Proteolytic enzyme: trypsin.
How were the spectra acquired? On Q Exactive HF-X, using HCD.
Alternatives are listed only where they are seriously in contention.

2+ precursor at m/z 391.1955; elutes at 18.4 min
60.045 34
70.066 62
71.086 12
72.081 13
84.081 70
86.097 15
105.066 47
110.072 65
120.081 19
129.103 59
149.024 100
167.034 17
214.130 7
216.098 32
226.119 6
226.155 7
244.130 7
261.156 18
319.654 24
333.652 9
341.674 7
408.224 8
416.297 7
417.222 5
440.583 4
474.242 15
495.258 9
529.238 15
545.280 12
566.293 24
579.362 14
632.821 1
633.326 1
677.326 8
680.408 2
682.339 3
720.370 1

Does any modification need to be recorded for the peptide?
No modifications to list.

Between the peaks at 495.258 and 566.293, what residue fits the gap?
Subtraction gives 71.035, which matches the residue mass of alanine (A) (71.037).

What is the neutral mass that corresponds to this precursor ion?
Using (m/z − 1.00728) × 2, the mass is 780.376 Da.

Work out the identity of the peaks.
{"261.156": "y_2", "408.224": "y_3", "495.258": "y_4", "566.293": "y_5", "216.098": "b_2", "129.103": "y_1-H2O", "244.130": "y_2-NH3", "677.326": "y_6-NH3", "60.045": "a_1", "84.081": "immonium K-NH3", "120.081": "immonium F"}

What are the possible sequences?
SQASFNK (0.98)
Looks chimeric with: KAVPKEDIHAGGGGAR (4+, m/z 391.47): y_5 417.222, y_6 474.242, y_7 545.280, y_8 682.339